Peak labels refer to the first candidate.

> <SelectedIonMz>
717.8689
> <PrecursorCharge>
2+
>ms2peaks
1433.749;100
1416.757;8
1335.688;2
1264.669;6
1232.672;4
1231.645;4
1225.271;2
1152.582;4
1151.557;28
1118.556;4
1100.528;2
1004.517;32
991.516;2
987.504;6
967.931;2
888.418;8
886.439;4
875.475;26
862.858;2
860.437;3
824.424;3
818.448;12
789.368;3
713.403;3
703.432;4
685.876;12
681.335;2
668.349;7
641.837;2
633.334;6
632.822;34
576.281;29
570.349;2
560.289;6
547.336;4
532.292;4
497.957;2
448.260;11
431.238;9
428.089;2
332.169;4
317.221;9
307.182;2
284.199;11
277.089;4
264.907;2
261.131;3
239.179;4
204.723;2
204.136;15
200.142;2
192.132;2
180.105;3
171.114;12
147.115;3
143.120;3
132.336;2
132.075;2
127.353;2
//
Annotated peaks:
143.120	a2
147.115	y1
171.114	b2
204.136	y2
261.131	internal-IM(ox)
277.089	internal-M(ox)E
284.199	b3
317.221	y3
332.169	internal-AIM(ox)
431.238	b4
448.260	y4
547.336	y5
576.281	y11++
632.822	y12++
668.349	y13++
685.876	prec-CH4SO++
703.432	y7
818.448	y8
824.424	b9-CH4SO
875.475	y9
888.418	b9
987.504	b10
1004.517	y10
1100.528	b11-H2O
1151.557	y11
1335.688	y13
Possible identities:
1) VAIM(ox)EGN(deam)GVVMLGK 99%
Chemical formula: C61H107N15O20S2 | Mass error: -1.8 ppm | Explained intensity: 59% | Protein: Elongation factor 1 alpha-like protein (C1K9U9) | Order not shown by the fragments: G8-V9

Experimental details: The sample originates from Diplonema papillatum. The sample: strain: ATCC 50162; material: cells; medium: ocean salt medium with 1% horse serum and 0.04% yeast extract; time: late exponential phase. Digest: trypsin. Source instrument: LTQ Orbitrap Elite. Fragment peaks have been charge-reduced to 1+ wherever their charge could be determined.